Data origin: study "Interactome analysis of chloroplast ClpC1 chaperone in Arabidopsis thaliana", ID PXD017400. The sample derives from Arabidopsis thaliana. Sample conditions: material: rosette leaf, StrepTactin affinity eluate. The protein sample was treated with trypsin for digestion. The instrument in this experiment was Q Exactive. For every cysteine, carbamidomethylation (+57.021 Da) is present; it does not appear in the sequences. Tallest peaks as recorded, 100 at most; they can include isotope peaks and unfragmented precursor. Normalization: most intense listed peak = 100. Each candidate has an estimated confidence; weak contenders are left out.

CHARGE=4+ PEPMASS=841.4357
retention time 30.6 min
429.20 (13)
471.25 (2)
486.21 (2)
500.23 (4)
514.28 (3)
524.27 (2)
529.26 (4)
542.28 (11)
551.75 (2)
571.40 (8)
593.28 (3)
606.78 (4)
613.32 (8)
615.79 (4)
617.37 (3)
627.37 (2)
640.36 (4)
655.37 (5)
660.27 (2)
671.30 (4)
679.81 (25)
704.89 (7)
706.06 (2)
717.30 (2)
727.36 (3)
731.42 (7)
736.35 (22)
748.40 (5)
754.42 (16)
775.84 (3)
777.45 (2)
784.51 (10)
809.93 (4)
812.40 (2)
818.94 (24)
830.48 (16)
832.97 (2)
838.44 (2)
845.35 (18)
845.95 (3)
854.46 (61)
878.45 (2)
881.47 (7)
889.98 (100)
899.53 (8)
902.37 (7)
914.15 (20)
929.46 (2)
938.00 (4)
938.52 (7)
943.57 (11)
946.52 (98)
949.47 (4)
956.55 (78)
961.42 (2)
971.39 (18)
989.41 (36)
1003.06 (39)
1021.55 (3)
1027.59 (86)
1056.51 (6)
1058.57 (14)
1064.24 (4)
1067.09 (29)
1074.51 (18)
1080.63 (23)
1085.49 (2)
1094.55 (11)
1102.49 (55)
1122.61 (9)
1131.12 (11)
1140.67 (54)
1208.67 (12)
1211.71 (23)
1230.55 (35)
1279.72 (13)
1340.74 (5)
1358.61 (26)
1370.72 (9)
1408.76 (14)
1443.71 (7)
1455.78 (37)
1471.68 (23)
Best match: (+42.01)-MESNRGQGSIQQLLAAEVEAQHIVNAARTAK, probability 0.99
PTMs: acetylation on the N-terminus | Formula: C140H236N46O48S | Calculated monoisotopic mass: 3361.7161 Da | Intensity explained: 64% | Backbone bonds with an ion: 21 of 30 | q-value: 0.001 | Protein match: V-type proton ATPase subunit G1 (VHA-G1, O82628) | Protein positions: 1-31 | Taxon: Arabidopsis thaliana | Measured neutral mass: 3361.714 Da
Fragment matches: 889.98: y17^2, 946.52: y18^2, 854.46: y16^2, 1102.49: b10, 1003.06: y19^2, 989.41: b9, 1230.55: b11, 1067.09: y20^2, 1358.61: b12, 679.81: b12^2, 818.94: y15^2, 1080.63: y10, 1471.68: b13, 736.35: b13^2, 971.39: b9-H2O, 845.35: b7, 830.48: y8, 754.42: y14^2, 1408.76: y13, 1058.57: y20-NH3^2, 1279.72: y12, 429.20: int. AEVE, 1208.67: y11, 943.57: y9, 1131.12: y21^2, 1122.61: y21-NH3^2, 881.47: y17-NH3^2, 902.37: b8, 731.42: y7, 704.89: y13^2, 640.36: y12^2, 809.93: y15-H2O^2, 938.00: y18-NH3^2, 615.79: b11^2, 671.30: b12-NH3^2, 606.78: b11-H2O^2, 727.36: b13-H2O^2, 845.95: y16-NH3^2, 617.37: y6, 660.27: b5, 486.21: b9-H2O^2, 961.42: a9, 551.75: b10^2, 717.30: b6